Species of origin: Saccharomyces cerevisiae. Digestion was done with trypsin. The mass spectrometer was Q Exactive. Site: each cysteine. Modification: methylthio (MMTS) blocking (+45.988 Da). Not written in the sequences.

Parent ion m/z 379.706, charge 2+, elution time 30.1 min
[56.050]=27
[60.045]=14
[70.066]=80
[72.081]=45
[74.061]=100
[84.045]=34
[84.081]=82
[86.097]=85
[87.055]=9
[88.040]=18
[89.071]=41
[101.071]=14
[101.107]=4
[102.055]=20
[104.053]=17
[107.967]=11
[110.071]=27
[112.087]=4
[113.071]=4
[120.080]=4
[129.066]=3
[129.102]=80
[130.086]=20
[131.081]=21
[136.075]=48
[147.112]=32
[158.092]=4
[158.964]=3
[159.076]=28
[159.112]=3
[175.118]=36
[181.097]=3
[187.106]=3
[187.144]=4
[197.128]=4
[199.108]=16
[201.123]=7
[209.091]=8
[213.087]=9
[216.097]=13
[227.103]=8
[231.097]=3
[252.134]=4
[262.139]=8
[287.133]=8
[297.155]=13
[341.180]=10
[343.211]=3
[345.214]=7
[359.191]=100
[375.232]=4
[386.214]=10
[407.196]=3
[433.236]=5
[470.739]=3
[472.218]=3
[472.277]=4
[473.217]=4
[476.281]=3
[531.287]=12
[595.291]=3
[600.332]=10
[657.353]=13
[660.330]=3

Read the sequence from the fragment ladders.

The precursor appears at m/z 379.706 with charge 2+; its neutral mass is 757.397 Da.

Take water plus a proton (19.018) as the start and read the y series from the C-terminus:
y1 147.112: +128.094 = K
y2 262.139: +115.027 = D
y3 359.191: +97.052 = P
y4 472.277: +113.086 = L/I
y? 600.332: +128.055 = possibly Q, or A + G (order not shown)
y? 657.353: +57.021 = G
What remains between the final y ion and the whole peptide (MH+)? 101.05 = T

In the b series, reading runs from the N-terminus and begins at a proton (1.007):
b2 159.076: +158.069 = possibly A + S, or G + T (order not shown)
b3 216.097: +57.021 = G
b4 287.133: +71.036 = A

Match = TGGAIPDK, mass (calc.) = 757.397 Da. Caveat: nothing in these steps tells L from I.

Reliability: 0.99
Annotation: 70.066 P immonium, 74.061 a1, 84.081 K-17 immonium, 86.097 L/I immonium, 88.040 D immonium, 101.071 internal GA-28, 101.107 K immonium, 129.066 internal GA, 129.102 y1-18, 130.086 y1-17, 131.081 a2, 147.112 y1, 159.076 b2, 213.087 internal PD, 216.097 b3, 262.139 y2, 287.133 b4, 341.180 y3-18, 359.191 y3, 472.277 y4, 600.332 y6, 657.353 y7